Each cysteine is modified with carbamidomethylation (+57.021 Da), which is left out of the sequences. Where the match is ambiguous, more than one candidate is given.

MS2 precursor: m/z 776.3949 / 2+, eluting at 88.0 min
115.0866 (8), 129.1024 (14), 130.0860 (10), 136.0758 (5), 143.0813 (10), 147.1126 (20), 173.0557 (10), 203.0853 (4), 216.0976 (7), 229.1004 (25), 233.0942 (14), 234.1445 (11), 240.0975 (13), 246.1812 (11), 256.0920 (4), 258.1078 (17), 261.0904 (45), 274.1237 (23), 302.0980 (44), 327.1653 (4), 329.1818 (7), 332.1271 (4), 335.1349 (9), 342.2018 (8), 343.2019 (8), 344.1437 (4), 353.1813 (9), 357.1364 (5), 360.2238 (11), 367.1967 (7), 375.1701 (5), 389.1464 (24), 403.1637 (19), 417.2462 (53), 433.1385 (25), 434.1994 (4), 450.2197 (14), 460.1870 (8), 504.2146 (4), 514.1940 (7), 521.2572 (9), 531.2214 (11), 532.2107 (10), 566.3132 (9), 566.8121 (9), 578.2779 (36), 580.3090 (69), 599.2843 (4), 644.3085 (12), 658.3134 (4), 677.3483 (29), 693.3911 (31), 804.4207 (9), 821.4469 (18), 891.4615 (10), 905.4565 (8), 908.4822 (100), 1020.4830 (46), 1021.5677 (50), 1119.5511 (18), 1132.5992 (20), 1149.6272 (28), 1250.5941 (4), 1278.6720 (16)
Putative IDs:
1. AAMEQLSQIYGNVK (very high)
Modifications: none
Formula: C67H110N18O22S
Mass error: -0.7 ppm
Neutral mass: 1550.775 Da
Cleavage: one end was not made by the enzyme
Order not fixed by the main ion series: none
Annotated peaks:
147.1126: y1
246.1812: y2
360.2238: y3
417.2462: y4
580.3090: y5
693.3911: y6
821.4469: y7
908.4822: y8
1021.5677: y9
1149.6272: y10
1278.6720: y11
143.0813: b2
274.1237: b3
403.1637: b4
531.2214: b5
644.3085: b6
129.1024: y1-H2O
130.0860: y1-NH3
343.2019: y3-NH3
804.4207: y7-NH3
891.4615: y8-NH3
1132.5992: y10-NH3
566.3132: y10-H2O++
514.1940: b5-NH3
115.0866: a2
375.1701: a4
203.0853: internal AM
216.0976: internal SQ
233.0942: internal ME-CO
240.0975: internal EQ-H2O
258.1078: internal EQ
261.0904: internal ME
329.1818: internal QLS
332.1271: internal AME
335.1349: internal YGN
389.1464: internal MEQ
460.1870: internal AMEQ
136.0758: immonium Y
566.8121: y10-H2O++ M+1

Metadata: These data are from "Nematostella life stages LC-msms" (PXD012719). The sample derives from Nematostella vectensis. The proteins were cleaved with trypsin. Fragmentation was carried out by HCD, with Q Exactive as the instrument.